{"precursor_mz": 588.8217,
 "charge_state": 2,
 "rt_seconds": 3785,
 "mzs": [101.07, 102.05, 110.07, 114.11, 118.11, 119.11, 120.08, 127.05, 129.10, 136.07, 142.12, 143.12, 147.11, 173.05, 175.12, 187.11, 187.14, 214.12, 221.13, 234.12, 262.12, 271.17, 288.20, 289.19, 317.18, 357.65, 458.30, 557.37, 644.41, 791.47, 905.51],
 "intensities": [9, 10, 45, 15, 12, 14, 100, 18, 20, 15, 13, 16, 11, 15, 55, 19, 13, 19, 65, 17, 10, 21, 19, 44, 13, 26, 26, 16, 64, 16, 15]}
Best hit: GDVNFSVGILR (confident, 99%)
Monoisotopic mass: 1175.6299 Da | Matched intensity: 53% | Cleavages seen: 8 of 10 | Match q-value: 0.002
Matched peaks: Imm-F 120.08; b2 173.05; y1 175.12; internal SV 187.11; internal VN 214.12; internal NF-CO 234.12; internal NF 262.12; y2-NH3 271.17; y2 288.20; y4 458.30; y5 557.37; y6 644.41; y7 791.47; y8 905.51

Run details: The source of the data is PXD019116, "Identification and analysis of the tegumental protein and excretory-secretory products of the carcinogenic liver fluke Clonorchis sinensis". Organisms in this study: Rattus norvegicus and Clonorchis sinensis. Proteome characterisation of adult Clonorchis sinensis liver flukes, a carcinogenic parasite, to find excretory-secretory products, tegument proteins and outer surface proteins. Three fractions were each analysed once: 6-h culture supernatant, sequentially extracted tegument, and surface-biotinylated proteins purified by streptavidin. Proteins in urea lysis buffer were acetone precipitated, reduced, alkylated and trypsin digested, then desalted on Strata X SPE. NanoLC (EASY-nLC 1000, C18) coupled to an LTQ Orbitrap Elite, data-dependent top-20 HCD. Sample details: time: adult stage. Digest: trypsin. MS used: LTQ Orbitrap Elite.